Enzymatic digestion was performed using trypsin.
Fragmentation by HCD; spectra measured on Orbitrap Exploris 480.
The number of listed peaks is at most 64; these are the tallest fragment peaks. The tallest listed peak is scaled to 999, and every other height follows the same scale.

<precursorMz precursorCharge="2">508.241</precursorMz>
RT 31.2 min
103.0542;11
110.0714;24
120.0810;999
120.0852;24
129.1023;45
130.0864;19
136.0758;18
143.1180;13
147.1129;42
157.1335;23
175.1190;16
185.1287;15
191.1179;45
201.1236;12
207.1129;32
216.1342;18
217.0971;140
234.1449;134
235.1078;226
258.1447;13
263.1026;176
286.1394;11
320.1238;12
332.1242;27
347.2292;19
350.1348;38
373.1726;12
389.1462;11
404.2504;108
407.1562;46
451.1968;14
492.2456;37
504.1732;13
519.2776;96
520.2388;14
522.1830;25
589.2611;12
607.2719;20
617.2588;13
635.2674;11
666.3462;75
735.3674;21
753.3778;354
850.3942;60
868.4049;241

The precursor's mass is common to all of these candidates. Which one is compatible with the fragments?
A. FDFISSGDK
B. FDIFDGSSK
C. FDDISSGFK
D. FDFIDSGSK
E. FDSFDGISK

E (FDSFDGISK).

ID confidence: firm
Annotation:
120.0810	imm(F)
129.1023	y1-H2O
130.0864	y1-NH3
147.1129	y1
201.1236	internal IS
216.1342	y2-H2O
234.1449	y2
235.1078	a2
258.1447	internal GIS
263.1026	b2
286.1394	internal DGI
320.1238	internal FDG
332.1242	b3-H2O
347.2292	y3
350.1348	b3
373.1726	internal DGIS
404.2504	y4
407.1562	internal SFDG
519.2776	y5
666.3462	y6
735.3674	y7-H2O
753.3778	y7
850.3942	y8-H2O
868.4049	y8